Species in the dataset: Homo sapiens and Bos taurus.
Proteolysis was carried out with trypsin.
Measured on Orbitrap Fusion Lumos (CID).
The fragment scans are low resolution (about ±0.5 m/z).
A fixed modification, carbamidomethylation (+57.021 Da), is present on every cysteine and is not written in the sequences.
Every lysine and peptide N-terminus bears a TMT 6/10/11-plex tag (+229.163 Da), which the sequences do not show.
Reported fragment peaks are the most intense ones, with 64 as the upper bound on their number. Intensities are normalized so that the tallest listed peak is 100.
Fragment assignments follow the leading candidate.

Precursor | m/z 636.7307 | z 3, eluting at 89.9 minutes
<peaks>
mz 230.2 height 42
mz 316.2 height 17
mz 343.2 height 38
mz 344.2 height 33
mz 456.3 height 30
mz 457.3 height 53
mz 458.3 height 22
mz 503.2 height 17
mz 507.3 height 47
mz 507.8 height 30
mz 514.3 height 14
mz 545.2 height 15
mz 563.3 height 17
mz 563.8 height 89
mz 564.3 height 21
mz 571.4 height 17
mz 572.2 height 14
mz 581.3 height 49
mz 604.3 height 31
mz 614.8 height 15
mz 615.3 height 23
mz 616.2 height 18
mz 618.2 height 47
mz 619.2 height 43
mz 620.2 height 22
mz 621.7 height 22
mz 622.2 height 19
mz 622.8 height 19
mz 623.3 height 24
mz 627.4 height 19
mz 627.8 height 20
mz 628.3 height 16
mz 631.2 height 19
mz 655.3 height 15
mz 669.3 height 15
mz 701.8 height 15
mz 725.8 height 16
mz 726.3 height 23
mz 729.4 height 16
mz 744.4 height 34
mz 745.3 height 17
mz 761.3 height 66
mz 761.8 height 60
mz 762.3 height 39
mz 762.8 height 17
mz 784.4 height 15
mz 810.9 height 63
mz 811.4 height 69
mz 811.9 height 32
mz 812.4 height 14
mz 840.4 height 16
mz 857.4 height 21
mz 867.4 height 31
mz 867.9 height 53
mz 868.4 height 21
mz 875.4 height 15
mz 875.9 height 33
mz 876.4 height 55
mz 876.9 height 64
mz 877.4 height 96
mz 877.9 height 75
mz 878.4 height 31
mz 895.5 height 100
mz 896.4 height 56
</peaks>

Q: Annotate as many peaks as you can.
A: 571.4 is y5 | 895.5 is y9 | 503.2 is b2 +CL | 744.4 is b4 +QL | 857.4 is b5 +L | 669.3 is b10++ | 725.8 is b11++ +L | 761.3 is b12++ +A | 811.4 is b13++ +V | 867.9 is b14++ +L | 507.3 is y14+++ or b6++ | 745.3 is b4 iso1 | 896.4 is y9 iso1

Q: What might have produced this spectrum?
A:
1. CLQLLRPGGILAVLR [0.99]

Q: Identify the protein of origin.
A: Catechol O-methyltransferase domain-containing protein 1 (COMTD1, Q86VU5, Homo sapiens), residues 198 to 212.

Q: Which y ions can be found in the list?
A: y5 and y9.